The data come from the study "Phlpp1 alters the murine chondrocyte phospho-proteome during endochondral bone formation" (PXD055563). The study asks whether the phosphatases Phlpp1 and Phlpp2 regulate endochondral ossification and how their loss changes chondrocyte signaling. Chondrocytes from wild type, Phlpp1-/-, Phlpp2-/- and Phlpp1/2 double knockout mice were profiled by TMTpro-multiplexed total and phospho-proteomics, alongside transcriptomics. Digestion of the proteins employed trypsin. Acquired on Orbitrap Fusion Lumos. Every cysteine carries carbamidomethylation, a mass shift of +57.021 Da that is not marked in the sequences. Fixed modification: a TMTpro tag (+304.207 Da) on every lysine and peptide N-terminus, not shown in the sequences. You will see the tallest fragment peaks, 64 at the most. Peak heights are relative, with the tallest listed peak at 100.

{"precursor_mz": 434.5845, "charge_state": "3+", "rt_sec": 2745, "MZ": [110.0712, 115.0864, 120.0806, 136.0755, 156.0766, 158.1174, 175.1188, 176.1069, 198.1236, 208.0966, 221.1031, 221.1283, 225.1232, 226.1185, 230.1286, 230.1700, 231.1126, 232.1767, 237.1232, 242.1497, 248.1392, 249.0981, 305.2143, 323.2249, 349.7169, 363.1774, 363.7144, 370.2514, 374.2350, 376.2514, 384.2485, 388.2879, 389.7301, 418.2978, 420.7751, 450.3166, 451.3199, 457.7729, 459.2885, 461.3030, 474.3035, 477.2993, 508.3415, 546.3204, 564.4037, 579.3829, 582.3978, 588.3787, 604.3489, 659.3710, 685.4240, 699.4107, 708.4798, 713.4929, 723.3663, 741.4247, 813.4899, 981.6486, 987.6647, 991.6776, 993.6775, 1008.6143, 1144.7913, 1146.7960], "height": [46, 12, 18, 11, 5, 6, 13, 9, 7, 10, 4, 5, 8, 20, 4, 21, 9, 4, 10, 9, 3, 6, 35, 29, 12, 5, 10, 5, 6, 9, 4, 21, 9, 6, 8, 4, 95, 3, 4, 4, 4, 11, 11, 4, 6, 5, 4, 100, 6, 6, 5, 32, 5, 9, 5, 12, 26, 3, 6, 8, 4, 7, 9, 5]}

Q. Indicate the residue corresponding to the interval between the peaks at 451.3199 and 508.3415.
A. The spacing comes out at 57.0216. That corresponds to glycine (G), residue mass 57.0215.

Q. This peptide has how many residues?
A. Peptide length = 7 residues.

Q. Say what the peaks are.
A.
| m/z | ion |
|---|---|
| 305.2143 | intact tag |
| 376.2514 | b1 |
| 451.3199 | y1 |
| 459.2885 | b2-H2O |
| 477.2993 | b2 |
| 508.3415 | y2 |
| 579.3829 | y3 |
| 723.3663 | b4 |

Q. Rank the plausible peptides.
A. ATMDAGK
Probability correct: 95%
Could also be: none

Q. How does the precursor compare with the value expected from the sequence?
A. Referenced to the computed m/z of 434.5841, the error is +0.8 ppm.

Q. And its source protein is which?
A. Adenylate kinase 2, mitochondrial (Ak2, Q9WTP6), residues 66 to 72.